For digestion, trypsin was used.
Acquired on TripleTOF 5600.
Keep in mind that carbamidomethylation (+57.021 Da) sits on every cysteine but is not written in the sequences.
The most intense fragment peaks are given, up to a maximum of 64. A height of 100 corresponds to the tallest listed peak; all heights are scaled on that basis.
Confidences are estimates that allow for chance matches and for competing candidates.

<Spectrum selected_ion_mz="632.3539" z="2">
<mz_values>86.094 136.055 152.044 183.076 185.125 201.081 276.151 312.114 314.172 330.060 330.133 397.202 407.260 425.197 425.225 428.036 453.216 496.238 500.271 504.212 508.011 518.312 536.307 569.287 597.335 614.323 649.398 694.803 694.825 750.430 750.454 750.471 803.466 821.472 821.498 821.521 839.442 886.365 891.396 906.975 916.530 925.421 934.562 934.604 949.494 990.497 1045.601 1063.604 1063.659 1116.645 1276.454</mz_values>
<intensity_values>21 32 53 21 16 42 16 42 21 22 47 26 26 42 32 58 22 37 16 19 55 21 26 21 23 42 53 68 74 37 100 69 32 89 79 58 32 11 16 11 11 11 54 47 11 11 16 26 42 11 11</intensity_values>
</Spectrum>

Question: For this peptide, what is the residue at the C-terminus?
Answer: Lysine (K).

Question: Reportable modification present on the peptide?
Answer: Modifications to report: none.

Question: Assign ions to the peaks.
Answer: 407.260 -> y3 | 536.307 -> y4 | 649.398 -> y5 | 750.430 -> y6 | 821.472 -> y7 | 934.562 -> y8 | 1063.604 -> y9 | 330.133 -> b3 | 803.466 -> y7-18 | 1045.601 -> y9-18 | 1116.645 -> y10-18 | 183.076 -> b2-18 | 312.114 -> b3-18 | 425.197 -> b4-18 | 496.238 -> b5-18 | 314.172 -> AEL internal | 86.094 -> imm L/I

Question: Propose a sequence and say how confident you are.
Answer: EAELATLEFLK
Match probability: 99%

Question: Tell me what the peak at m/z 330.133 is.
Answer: At m/z 330.133 the ion is b3, which denotes the first 3 residues (EAE), charge 1+.

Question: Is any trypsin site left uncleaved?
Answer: Missed sites: 0.

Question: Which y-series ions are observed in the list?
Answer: y3, y4, y5, y6, y7, y8 and y9.